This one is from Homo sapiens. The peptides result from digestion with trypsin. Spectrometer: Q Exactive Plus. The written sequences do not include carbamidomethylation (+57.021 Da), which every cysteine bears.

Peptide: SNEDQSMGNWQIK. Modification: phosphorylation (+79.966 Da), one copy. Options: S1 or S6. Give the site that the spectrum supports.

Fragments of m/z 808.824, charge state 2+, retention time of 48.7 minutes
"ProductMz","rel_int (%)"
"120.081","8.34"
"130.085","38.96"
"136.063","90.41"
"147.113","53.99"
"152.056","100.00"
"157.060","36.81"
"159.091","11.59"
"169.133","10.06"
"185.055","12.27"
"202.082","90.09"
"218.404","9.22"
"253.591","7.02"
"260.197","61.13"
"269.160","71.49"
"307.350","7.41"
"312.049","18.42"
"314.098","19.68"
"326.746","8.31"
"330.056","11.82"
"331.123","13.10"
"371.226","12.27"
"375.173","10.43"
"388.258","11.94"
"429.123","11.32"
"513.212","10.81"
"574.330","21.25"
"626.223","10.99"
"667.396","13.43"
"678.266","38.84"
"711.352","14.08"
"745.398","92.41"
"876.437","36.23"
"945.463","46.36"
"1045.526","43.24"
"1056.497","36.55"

The site is S6: SNEDQS[Phospho]MGNWQIK. On the basis of b2 at 202.082 and b3 at 331.123, the site that fits is S6, not S1.

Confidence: very strong, 99%
Explained peaks: y1-NH3 at 130.085 | y1 at 147.113 | W immonium at 159.091 | b2-NH3 at 185.055 | b2 at 202.082 | y2 at 260.197 | b3-NH3 at 314.098 | b3 at 331.123 | y3-NH3 at 371.226 | y3 at 388.258 | b4-NH3 at 429.123 | y8-H2O^2 at 513.212 | y4 at 574.330 | y6 at 745.398 | y7 at 876.437 | y8-H3PO4 at 945.463